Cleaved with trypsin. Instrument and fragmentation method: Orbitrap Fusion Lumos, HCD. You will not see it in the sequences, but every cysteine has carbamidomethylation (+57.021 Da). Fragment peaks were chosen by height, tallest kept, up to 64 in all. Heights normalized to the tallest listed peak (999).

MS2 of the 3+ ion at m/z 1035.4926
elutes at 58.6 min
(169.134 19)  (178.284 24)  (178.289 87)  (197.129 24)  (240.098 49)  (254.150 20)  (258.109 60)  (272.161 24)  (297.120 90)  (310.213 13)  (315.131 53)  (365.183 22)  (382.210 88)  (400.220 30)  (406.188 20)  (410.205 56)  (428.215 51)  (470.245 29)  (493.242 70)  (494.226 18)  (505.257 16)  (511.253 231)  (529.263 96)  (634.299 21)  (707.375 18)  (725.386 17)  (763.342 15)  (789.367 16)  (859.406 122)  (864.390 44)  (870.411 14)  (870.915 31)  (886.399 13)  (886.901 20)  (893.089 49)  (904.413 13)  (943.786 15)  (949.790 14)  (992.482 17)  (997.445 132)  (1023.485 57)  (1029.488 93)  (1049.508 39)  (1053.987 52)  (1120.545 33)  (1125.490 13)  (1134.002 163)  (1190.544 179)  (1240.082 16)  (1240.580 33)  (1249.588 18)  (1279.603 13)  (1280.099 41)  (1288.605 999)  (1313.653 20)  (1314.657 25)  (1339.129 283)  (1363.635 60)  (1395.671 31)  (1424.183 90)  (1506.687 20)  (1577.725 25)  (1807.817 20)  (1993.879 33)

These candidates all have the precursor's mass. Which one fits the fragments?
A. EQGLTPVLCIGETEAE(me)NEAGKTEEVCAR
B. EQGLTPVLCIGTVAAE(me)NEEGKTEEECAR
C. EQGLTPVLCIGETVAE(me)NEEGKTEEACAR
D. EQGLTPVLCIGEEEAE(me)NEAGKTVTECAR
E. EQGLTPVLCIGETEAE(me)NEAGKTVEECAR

Choice A (EQGLTPVLCIGETEAE(me)NEAGKTEEVCAR). The b and y ion matches total 30 for A, 16 for B, 18 for C, 19 for D and 28 for E.

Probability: 90%
Peak annotations: int PV-CO (169.134), int PV (197.129), b2-H2O (240.098), int GLT-H2O (254.150), b2 (258.109), int GLT (272.161), b3-H2O (297.120), int PVL (310.213), b3 (315.131), a4 (400.220), y3 (406.188), b4-H2O (410.205), b4 (428.215), int PVLC (470.245), y4 (505.257), b5-H2O (511.253), b5 (529.263), y5 (634.299), b7-H2O (707.375), b7 (725.386), y6 (763.342), y14(2+) (789.367), y7 (864.390), y16(2+) (904.413), y26(3+) (949.790), y8 (992.482), y18(2+) (997.445), precursor-H2O(3+) (1029.488), y9 (1049.508), y19(2+) (1053.987), y10 (1120.545), y20-NH3(2+) (1125.490), y20(2+) (1134.002), y21(2+) (1190.544), y22(2+) (1240.082), y22(2+) iso1 (1240.580), y11 (1249.588), y23-H2O(2+) (1279.603), y23-NH3(2+) (1280.099), y23(2+) (1288.605), y24(2+) (1339.129), y12 (1363.635), y25(2+) (1395.671), y26(2+) (1424.183), y13 (1506.687), y14 (1577.725), y16 (1807.817), y18 (1993.879)